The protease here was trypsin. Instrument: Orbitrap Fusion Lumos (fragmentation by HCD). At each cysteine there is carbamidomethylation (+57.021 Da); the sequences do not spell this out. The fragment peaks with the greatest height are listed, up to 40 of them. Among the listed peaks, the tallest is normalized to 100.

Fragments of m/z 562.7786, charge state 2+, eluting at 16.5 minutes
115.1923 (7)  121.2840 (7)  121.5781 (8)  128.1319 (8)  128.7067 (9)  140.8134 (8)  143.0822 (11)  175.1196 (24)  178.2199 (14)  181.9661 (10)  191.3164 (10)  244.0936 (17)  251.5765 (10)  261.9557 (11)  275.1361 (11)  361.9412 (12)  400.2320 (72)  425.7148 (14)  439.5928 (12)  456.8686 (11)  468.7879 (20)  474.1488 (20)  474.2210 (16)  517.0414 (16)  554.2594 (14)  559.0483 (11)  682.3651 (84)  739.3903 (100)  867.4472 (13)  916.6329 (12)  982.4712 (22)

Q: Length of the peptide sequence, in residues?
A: It contains 11 residues.

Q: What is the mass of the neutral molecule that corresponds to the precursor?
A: The m/z less the proton mass (1.00728), all multiplied by 2, is 1123.543 Da.

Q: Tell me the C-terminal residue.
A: That is arginine (R).

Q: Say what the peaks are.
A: 175.1196 y1, 400.2320 y3, 682.3651 y6, 739.3903 y7, 867.4472 y8, 982.4712 y9, 143.0822 b2, 425.7148 y8-NH3++, 554.2594 parent-NH3++, 244.0936 internal DQ

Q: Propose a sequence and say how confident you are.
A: AADQGPGQPQR (0.99)

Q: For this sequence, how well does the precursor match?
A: The deviation from the calculated m/z of 562.7758 is +5.0 ppm.

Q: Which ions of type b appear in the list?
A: b2.

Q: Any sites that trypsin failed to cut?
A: Zero.